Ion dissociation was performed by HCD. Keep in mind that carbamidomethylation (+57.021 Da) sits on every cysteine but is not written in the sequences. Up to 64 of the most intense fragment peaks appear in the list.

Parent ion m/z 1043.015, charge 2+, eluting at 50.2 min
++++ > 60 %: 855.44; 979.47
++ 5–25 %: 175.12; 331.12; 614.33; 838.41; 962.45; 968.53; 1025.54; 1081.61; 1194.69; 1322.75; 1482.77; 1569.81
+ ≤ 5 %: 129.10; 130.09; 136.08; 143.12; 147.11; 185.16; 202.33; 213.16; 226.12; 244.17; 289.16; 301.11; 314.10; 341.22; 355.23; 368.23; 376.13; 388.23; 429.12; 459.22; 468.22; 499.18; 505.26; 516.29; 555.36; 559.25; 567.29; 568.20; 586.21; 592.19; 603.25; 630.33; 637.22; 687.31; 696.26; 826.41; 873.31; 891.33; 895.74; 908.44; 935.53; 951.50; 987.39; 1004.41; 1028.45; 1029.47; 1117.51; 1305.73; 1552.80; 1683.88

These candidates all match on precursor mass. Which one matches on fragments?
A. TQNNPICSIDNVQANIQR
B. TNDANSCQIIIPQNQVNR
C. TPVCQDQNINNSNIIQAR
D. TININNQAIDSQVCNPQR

B fits best.

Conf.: near certain
Fragment annotation: 175.12: y1, 289.16: y2, 388.23: y3, 516.29: y4, 630.33: y5, 855.44: y7, 968.53: y8, 1081.61: y9, 1194.69: y10, 1322.75: y11, 1482.77: y12, 1569.81: y13, 331.12: b3, 891.33: b8, 1004.41: b9, 838.41: y7-NH3, 951.50: y8-NH3, 1305.73: y11-NH3, 1552.80: y13-NH3, 314.10: b3-NH3, 499.18: b5-NH3, 586.21: b6-NH3, 873.31: b8-H2O, 226.12: internal PQ, 301.11: internal NDA, 355.23: internal QII, 376.13: internal SCQ, 468.22: internal PQNQ, 567.29: internal PQNQV